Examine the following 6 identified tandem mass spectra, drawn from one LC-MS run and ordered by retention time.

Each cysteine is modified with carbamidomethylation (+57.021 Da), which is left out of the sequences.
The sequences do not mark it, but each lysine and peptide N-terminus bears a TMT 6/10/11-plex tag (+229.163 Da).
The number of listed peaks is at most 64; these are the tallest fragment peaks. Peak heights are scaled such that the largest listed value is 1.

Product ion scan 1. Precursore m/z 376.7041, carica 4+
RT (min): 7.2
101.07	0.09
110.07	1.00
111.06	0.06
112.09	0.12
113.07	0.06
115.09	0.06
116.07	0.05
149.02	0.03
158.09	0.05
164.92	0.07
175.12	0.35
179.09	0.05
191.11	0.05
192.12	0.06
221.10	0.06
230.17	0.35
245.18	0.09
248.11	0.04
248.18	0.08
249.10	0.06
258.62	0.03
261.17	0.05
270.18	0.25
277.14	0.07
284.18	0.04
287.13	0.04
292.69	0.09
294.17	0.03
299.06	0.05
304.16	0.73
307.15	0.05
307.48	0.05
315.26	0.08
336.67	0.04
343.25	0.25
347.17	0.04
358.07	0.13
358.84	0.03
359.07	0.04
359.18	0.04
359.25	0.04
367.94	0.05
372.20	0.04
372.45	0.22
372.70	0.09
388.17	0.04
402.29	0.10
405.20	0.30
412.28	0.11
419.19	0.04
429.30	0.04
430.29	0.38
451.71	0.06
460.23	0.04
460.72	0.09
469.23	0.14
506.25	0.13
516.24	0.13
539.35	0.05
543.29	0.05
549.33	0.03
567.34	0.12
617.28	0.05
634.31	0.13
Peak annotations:
110.07: immonium H
304.16: y2+
430.29: b2+
175.12: y1+
230.17: cleaved tag
405.20: y6++
343.25: b1+
372.45: prec-NH3++++
469.23: y7++
516.24: y4+
506.25: HRPD internal
567.34: b3+
112.09: immonium R-NH3
412.28: b2-H2O+
402.29: a2+
372.70: prec-NH3++++ M+1
101.07: immonium Q
460.72: y7-NH3++
315.26: a1+
539.35: a3+
158.09: y1-NH3+
287.13: y2-NH3+
359.18: y8+++ M+1
460.23: y7-H2O++
284.18: b3++
336.67: y5++
372.20: prec-H2O++++
419.19: y3+
549.33: b3-H2O+
258.62: y4++
358.84: y8+++
294.17: HR internal
Rank 1: LSHQHRPDER [secure, 99%]
Theoretical neutral mass: 1502.7905 Da; Share of listed intensity explained: 72%

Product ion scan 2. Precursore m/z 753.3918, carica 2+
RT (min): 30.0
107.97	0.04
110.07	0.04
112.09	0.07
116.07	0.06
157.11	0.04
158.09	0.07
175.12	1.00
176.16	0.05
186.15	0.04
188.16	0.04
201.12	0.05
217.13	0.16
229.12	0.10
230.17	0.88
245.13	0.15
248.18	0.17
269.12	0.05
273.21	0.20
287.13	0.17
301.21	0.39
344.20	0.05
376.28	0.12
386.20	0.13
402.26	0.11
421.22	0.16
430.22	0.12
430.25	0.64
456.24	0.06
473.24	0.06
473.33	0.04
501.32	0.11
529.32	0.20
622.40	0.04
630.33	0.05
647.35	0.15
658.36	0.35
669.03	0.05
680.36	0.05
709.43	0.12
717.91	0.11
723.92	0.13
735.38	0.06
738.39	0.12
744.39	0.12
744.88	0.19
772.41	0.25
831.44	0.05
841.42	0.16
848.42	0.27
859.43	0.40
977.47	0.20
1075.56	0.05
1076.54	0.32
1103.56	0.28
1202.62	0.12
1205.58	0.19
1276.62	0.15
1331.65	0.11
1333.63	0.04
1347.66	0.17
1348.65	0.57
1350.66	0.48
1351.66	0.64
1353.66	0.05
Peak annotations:
175.12: y1+
230.17: cleaved tag
430.25: b2+
859.43: b6+
301.21: b1+
658.36: b4+
1076.54: y9+
1103.56: b8+
848.42: y7+
772.41: b5+
977.47: y8+
529.32: b3+
273.21: a1+
1205.58: y10+
744.88: prec-NH3++
287.13: y2-NH3+
841.42: b6-H2O+
217.13: PF-CO internal
647.35: y5+
245.13: PF internal
386.20: y3-NH3+
1202.62: b9+
744.39: prec-H2O++
402.26: a2+
501.32: a3+
229.12: EV internal
158.09: y1-NH3+
112.09: immonium R-NH3
473.24: PFVE internal
344.20: PFV internal
630.33: y5-NH3+
201.12: EV-CO internal
831.44: a6+
1075.56: a8+
157.11: y1-H2O+
Rank 1: AEVENSPFVER [secure, 99%]
Theoretical neutral mass: 1504.7725 Da; Share of listed intensity explained: 66%

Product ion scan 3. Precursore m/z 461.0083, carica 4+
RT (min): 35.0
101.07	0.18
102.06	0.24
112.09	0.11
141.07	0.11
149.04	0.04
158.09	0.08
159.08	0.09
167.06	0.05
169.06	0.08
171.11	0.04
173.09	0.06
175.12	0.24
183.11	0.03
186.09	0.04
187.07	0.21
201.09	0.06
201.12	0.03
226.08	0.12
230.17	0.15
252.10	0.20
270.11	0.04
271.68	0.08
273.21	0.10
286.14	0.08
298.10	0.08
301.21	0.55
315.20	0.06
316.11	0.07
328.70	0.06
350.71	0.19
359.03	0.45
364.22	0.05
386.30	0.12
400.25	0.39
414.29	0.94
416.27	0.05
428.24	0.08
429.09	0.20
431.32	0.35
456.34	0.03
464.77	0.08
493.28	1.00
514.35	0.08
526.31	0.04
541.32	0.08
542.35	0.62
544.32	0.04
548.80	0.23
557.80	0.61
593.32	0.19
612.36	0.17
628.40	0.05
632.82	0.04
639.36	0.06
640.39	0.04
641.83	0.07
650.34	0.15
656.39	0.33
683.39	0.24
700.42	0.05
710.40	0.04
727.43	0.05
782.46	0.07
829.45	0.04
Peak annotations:
493.28: y9++
414.29: b2+
542.35: b3+
557.80: y10++
301.21: b1+
400.25: y7++
656.39: b4+
175.12: y1+
102.06: immonium E
683.39: y6-NH3+
548.80: y10-H2O++
187.07: EG internal
593.32: y11++
350.71: y6++
101.07: immonium Q
612.36: y5-NH3+
650.34: y12++
230.17: cleaved tag
386.30: a2+
112.09: immonium R-NH3
273.21: a1+
159.08: EG-CO internal
428.24: y3-NH3+
514.35: a3+
464.77: y8++
298.10: EGE-H2O internal
286.14: GEV internal
541.32: y4-NH3+
169.06: EG-H2O internal
158.09: y1-NH3+
316.11: EGE internal
641.83: y12-NH3++
782.46: y7-NH3+
173.09: AE-CO internal
315.20: y5++
639.36: b4-NH3+
201.09: AE internal
628.40: a4+
700.42: y6+
727.43: b5+
171.11: VA internal
710.40: b5-NH3+
186.09: NA internal
Rank 1: ALQNAEGEVAALNRR [secure, 99%]
Theoretical neutral mass: 1840.0118 Da; Share of listed intensity explained: 80%

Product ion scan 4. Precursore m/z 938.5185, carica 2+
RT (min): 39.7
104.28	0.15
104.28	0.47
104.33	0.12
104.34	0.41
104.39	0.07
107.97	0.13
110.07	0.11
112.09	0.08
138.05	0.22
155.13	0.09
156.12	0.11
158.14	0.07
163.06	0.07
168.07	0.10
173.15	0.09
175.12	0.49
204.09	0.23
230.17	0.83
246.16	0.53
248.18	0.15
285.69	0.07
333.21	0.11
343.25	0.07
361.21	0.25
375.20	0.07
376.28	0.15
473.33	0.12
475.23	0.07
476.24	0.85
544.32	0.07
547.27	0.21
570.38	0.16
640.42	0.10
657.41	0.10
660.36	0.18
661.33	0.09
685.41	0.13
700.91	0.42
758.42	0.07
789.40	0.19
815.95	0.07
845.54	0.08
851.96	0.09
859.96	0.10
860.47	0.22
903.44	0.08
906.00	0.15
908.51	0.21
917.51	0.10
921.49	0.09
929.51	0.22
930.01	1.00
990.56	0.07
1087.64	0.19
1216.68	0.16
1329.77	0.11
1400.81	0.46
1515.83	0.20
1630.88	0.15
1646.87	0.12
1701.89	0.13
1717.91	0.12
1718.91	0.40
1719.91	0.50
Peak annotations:
930.01: prec-NH3++
476.24: b2+
230.17: cleaved tag
246.16: y2+
175.12: y1+
1400.81: y10+
700.91: y10++
361.21: b1+
929.51: prec-H2O++
547.27: b3+
1515.83: y11+
789.40: b5+
1087.64: y7+
660.36: b4+
1216.68: y8+
1630.88: b10+
333.21: a1+
1329.77: y9+
845.54: y5+
903.44: b6+
112.09: immonium R-NH3
544.32: y7++
815.95: b10++
375.20: y3+
758.42: y11++
Rank 1: MDALENQLKEAR [secure, 99%]
Theoretical neutral mass: 1875.0290 Da; Share of listed intensity explained: 54%

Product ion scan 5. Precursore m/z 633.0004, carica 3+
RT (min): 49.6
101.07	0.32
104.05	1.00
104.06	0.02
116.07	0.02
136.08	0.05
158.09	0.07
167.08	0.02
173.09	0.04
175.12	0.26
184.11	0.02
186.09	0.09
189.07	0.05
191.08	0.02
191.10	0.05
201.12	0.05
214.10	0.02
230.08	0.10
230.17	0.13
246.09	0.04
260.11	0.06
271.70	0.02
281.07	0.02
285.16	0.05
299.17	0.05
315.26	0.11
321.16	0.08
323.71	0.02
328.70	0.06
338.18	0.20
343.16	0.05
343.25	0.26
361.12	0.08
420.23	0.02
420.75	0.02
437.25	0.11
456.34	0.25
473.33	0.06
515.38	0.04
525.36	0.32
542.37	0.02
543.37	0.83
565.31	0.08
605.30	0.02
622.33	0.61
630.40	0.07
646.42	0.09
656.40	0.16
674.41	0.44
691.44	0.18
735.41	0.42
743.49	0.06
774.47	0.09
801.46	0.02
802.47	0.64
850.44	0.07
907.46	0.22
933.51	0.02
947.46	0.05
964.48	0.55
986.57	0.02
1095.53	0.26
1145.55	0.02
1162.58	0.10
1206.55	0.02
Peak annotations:
104.05: immonium M
543.37: b3+
802.47: b5+
622.33: y5+
964.48: y9+
674.41: b4+
735.41: y6+
101.07: immonium Q
525.36: b3-H2O+
343.25: b1+
175.12: y1+
1095.53: y10+
456.34: b2+
907.46: y8+
338.18: y2+
656.40: b4-H2O+
230.17: cleaved tag
315.26: a1+
437.25: y3+
230.08: GGD internal
1162.58: b9+
646.42: a4+
186.09: GQ internal
774.47: a5+
361.12: MGGD internal
565.31: y4+
321.16: y2-NH3+
158.09: y1-NH3+
850.44: y7+
260.11: MQ internal
189.07: MG internal
201.12: IS internal
947.46: y9-NH3+
299.17: LGQ internal
285.16: GQV internal
136.08: immonium Y
343.16: GGDL internal
515.38: a3+
246.09: MGG internal
605.30: y5-NH3+
933.51: b6+
420.23: y3-NH3+
1206.55: y11-NH3+
1145.55: b9-NH3+
Rank 1: IISMQMGGDLGQVYR [secure, 99%]
Theoretical neutral mass: 1895.9800 Da; Share of listed intensity explained: 91%

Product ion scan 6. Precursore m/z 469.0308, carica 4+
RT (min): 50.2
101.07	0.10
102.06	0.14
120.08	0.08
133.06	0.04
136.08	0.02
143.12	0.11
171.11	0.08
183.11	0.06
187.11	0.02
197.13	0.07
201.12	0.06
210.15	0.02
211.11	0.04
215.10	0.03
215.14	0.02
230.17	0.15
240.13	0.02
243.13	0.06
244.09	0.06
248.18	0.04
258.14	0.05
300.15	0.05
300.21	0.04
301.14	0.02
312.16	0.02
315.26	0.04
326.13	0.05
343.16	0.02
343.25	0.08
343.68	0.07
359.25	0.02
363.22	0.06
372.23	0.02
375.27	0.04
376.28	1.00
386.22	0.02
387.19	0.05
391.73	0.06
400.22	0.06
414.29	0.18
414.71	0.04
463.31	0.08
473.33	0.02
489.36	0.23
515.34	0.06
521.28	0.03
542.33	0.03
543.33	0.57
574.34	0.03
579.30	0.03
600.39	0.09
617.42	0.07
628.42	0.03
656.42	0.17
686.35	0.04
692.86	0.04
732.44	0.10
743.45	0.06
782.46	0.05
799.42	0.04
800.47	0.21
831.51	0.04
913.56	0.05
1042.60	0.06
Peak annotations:
376.28: y1+
543.33: b3+
489.36: y2+
800.47: b6+
414.29: b2+
656.42: b4+
230.17: cleaved tag
102.06: immonium E
143.12: GI-CO internal
732.44: y4+
101.07: immonium Q
600.39: y3-NH3+
171.11: GI internal
343.25: b1+
617.42: y3+
515.34: a3+
243.13: EL internal
183.11: LS-H2O internal
201.12: LS internal
1042.60: b8+
244.09: DQ internal
743.45: b5+
782.46: b6-H2O+
258.14: LSG internal
913.56: b7+
300.15: GIE internal
387.19: ELSG internal
831.51: y5+
315.26: a1+
215.10: VD internal
628.42: a4+
215.14: EL-CO internal
240.13: LSG-H2O internal
343.16: VDQ internal
359.25: y1-NH3+
187.11: VD-CO internal
Rank 1: LAELSGIEVDQIK [secure, 99%]
Theoretical neutral mass: 1872.0974 Da; Share of listed intensity explained: 79%

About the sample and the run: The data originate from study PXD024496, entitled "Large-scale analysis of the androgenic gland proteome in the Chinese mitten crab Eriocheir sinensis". The sample was prepared from Eriocheir sinensis. Androgenic glands ground in liquid nitrogen, sonicated in lysis buffer, proteins digested; peptides likely fractionated and analysed by LC-MS/MS on a Q Exactive HF. Experimental condition: material: androgenic gland. Proteins were cut into peptides with trypsin. Mass spectrometer: Q Exactive HF. Fragmentation method: HCD.